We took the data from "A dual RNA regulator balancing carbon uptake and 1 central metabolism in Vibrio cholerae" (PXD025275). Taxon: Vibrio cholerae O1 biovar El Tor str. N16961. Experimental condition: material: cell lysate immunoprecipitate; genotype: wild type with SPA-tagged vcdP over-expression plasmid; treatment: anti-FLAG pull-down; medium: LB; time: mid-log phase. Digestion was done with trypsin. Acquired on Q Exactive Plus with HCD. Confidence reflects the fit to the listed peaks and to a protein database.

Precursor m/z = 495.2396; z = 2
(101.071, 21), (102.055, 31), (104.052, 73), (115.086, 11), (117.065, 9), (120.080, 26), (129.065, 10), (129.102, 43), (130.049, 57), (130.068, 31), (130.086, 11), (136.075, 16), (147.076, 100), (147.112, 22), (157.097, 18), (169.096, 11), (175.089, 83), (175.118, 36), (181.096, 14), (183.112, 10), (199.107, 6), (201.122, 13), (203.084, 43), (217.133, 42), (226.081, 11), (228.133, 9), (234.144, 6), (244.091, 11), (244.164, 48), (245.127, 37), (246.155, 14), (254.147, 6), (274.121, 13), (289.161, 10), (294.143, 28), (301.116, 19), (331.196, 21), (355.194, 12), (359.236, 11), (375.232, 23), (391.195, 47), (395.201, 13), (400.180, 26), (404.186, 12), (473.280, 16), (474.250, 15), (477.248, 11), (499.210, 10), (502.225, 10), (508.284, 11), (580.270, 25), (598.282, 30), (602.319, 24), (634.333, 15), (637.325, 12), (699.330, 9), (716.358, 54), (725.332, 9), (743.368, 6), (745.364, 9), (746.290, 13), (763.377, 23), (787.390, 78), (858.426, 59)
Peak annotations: y1 147.112, y2 244.164, y4 474.250, y6 716.358, y7 787.390, y8 858.426, b2 203.084, b3 274.121, y1-H2O 129.102, y1-NH3 130.086, y3-H2O 355.194, y6-NH3 699.330, a2 175.089, immonium Q 101.071, immonium E 102.055, immonium M 104.052
Ranked matches:
1) MAANQTEPK: high
Modified residues: none
Chemical formula: C40H68N12O15S
Theoretical neutral mass: 988.4648 Da
Precursor mass error: -0.1 ppm
Explained intensity: 40%
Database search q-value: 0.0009